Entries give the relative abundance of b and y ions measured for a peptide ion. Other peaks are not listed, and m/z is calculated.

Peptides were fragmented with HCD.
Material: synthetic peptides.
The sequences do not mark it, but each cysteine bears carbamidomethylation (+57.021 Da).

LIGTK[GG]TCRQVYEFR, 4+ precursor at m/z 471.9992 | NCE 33
* 175.119(14) (y1)
* 227.175(13) (b2)
* 284.197(1) (b3)
* 307.650(2) (y4++)
* 322.187(54) (y2)
* 357.184(2) (y5++)
* 444.734(1) (b7++)
* 451.230(30) (y3)
* 499.264(9) (y7++)
* 500.917(3) (y10+++)
* 522.785(2) (b8++)
* 534.600(13) (y11+++)
* 553.607(8) (y12+++)
* 579.280(31) (y8++)
* 591.302(6) (y13+++)
* 614.293(50) (y4)
* 629.803(100) (y9++)
* 713.362(12) (y5)
* 750.872(33) (y10++)
* 801.396(20) (y11++)
* 829.907(34) (y12++)
* 841.420(6) (y6)

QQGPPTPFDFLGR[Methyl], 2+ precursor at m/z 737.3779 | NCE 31
* 189.135(5) (y1)
* 246.156(6) (y2)
* 257.124(15) (b2)
* 314.146(4) (b3)
* 359.240(4) (y3)
* 433.232(5) (y7++)
* 483.756(1) (y8++)
* 506.309(17) (y4)
* 532.282(2) (y9++)
* 580.809(65) (y10++)
* 609.319(4) (y11++)
* 621.336(6) (y5)
* 706.352(3) (b7)
* 768.404(3) (y6)
* 865.457(100) (y7)
* 966.504(9) (y8)
* 1063.557(43) (y9)
* 1160.610(22) (y10)
* 1217.631(52) (y11)

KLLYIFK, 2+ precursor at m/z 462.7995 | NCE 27
* 147.113(29) (y1)
* 242.186(9) (b2)
* 294.181(37) (y2)
* 355.270(6) (b3)
* 407.265(13) (y3)
* 518.334(7) (b4)
* 570.329(24) (y4)
* 631.418(17) (b5)
* 683.413(93) (y5)
* 778.486(13) (b6)
* 796.497(100) (y6)

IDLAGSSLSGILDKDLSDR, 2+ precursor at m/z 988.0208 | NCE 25
* 175.119(19) (y1)
* 342.202(9) (b3)
* 377.178(6) (y3)
* 490.262(19) (y4)
* 605.289(6) (y5)
* 644.325(6) (b7)
* 733.384(22) (y6)
* 753.394(9) (y14++)
* 781.905(22) (y15++)
* 817.423(22) (y16++)
* 848.411(12) (y7)
* 873.965(100) (y17++)
* 901.463(6) (b10)
* 931.479(12) (y18++)
* 961.495(19) (y8)
* 1014.547(6) (b11)
* 1131.600(22) (y10)
* 1218.632(31) (y11)
* 1242.658(6) (b13)
* 1331.717(9) (y12)
* 1418.749(9) (y13)
* 1485.780(12) (b15)
* 1562.802(9) (y15)
* 1800.923(6) (b18)

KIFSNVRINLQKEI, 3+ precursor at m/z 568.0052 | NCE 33
* 132.102(62) (y1)
* 242.186(24) (b2)
* 389.239(38) (y3)
* 517.298(7) (y4)
* 536.817(21) (b9++)
* 593.359(24) (b10++)
* 657.380(65) (y11++)
* 689.398(7) (b6)
* 721.436(21) (b12++)
* 730.915(100) (y12++)
* 785.957(10) (b13++)
* 787.457(34) (y13++)
* 1313.754(7) (y11)

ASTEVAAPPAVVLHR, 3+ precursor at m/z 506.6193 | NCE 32
* 159.076(3) (b2)
* 175.119(4) (y1)
* 262.669(1) (y4++)
* 312.178(2) (y2)
* 389.167(2) (b4)
* 396.248(13) (y7++)
* 425.262(6) (y3)
* 444.774(100) (y8++)
* 480.293(6) (y9++)
* 488.235(1) (b5)
* 515.811(2) (y10++)
* 524.330(9) (y4)
* 565.346(2) (y11++)
* 623.399(7) (y5)
* 694.436(6) (y6)
* 791.489(22) (y7)
* 888.541(16) (y8)
* 959.578(2) (y9)
* 1030.616(2) (y10)

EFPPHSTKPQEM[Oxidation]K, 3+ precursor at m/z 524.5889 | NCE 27
* 147.113(3) (y1)
* 277.118(10) (b2)
* 294.148(4) (y2)
* 324.655(5) (y5++)
* 439.226(2) (y7++)
* 482.742(4) (y8++)
* 551.271(12) (y9++)
* 599.798(23) (y10++)
* 639.809(3) (b11++)
* 648.324(100) (y11++)
* 713.327(5) (b12++)

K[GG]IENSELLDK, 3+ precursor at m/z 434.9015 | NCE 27
* 147.113(32) (y1)
* 243.140(4) (b3++)
* 244.658(6) (y4++)
* 262.140(33) (y2)
* 356.229(18) (b2)
* 375.224(43) (y3)
* 408.198(3) (b6++)
* 485.272(16) (b3)
* 488.308(100) (y4)
* 599.315(19) (b4)
* 617.350(18) (y5)
* 686.347(18) (b5)
* 704.383(21) (y6)
* 815.389(10) (b6)
* 818.425(18) (y7)
* 928.473(4) (b7)
* 947.468(5) (y8)

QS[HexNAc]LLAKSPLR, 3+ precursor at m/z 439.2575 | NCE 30
* 175.119(20) (y1)
* 300.695(4) (y5++)
* 336.214(9) (y6++)
* 385.256(29) (y3)
* 392.756(14) (y7++)
* 449.298(14) (y8++)
* 472.288(68) (y4)
* 600.383(62) (y5)
* 671.420(100) (y6)
* 784.504(54) (y7)
* 897.588(30) (y8)

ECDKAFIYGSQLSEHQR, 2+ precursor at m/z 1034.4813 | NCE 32
* 175.119(15) (y1)
* 290.081(8) (b2)
* 303.178(7) (y2)
* 440.236(14) (y3)
* 533.202(10) (b4)
* 604.240(24) (b5)
* 656.311(11) (y5)
* 751.308(15) (b6)
* 832.431(17) (y14++)
* 864.392(9) (b7)
* 984.486(14) (y8)
* 1041.507(58) (y9)
* 1204.571(100) (y10)
* 1317.655(53) (y11)
* 1464.723(61) (y12)
* 1535.760(40) (y13)